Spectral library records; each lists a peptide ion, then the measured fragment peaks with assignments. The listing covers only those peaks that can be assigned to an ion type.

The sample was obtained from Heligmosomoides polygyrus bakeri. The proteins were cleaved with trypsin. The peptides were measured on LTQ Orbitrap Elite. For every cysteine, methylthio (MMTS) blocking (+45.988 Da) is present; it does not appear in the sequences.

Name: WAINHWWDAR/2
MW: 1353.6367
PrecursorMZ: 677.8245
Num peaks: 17
246.156 100 y2
258.123 45 b2
371.206 6 b3
435.703 12 y6++
492.726 16 y7++
547.263 17 y4
549.268 23 y8++
584.786 24 y9++
669.313 50 p-NH3++
733.342 30 y5
808.391 6 b6
870.405 21 y6
984.443 30 y7
1092.468 8 b8-NH3
1097.526 15 y8
1109.494 18 b8
1168.562 7 y9
Posterior probability: 99%

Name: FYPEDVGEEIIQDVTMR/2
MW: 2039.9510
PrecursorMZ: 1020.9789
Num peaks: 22
120.080 11 imm F
136.075 14 imm Y
175.118 7 y1
283.145 32 a2
311.138 10 b2
342.130 43 internal PED
407.209 11 y3
441.200 23 internal PEDV
506.276 8 y4
621.299 11 y5
627.263 8 internal PEDVGE
749.360 21 y6
856.915 10 y15-H2O++
862.446 29 y7
865.917 100 y15++
975.538 17 y8
1104.571 24 y9
1233.614 14 y10
1290.636 75 y11
1389.708 17 y12
1504.738 22 y13
1730.820 19 y15
Posterior probability: 99%

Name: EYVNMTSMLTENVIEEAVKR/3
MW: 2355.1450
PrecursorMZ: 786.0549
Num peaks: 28
136.075 14 imm Y
175.119 12 y1
214.119 25 internal VN
265.118 99 a2
275.103 16 b2-H2O
293.113 78 b2
332.162 14 internal SML
374.171 18 b3-H2O
392.182 12 b3
488.214 20 b4-H2O
602.364 12 y5
644.351 23 y11++
700.892 28 y12++
731.408 26 y6
766.413 27 y13++
809.929 64 y14++
844.491 40 y7
851.445 12 y15-H2O++
860.452 100 y15++
925.972 48 y16++
943.564 11 y8
974.484 22 y17-NH3++
982.994 82 y17++
1032.527 38 y18++
1057.604 22 y9
1186.643 19 y10
1287.692 36 y11
1400.776 16 y12
Posterior probability: 99%

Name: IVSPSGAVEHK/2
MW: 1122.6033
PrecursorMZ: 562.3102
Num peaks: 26
110.071 2 imm H
147.112 5 y1
213.160 60 b2
266.159 3 y2-H2O
272.125 2 internal SPS
284.172 12 y2
300.192 21 b3
355.186 5 y7-H2O++
364.191 5 y7++
403.713 6 y8-H2O++
412.717 72 y8++
447.228 18 y9-H2O++
456.233 89 y9++
496.763 4 y10-H2O++
505.768 4 y10++
512.285 5 y4
553.309 6 p-H2O++
583.323 2 y5
640.343 11 y6
709.364 4 y7-H2O
727.374 23 y7
806.415 4 y8-H2O
824.427 57 y8
893.448 7 y9-H2O
911.459 100 y9
1010.529 11 y10
Posterior probability: 99%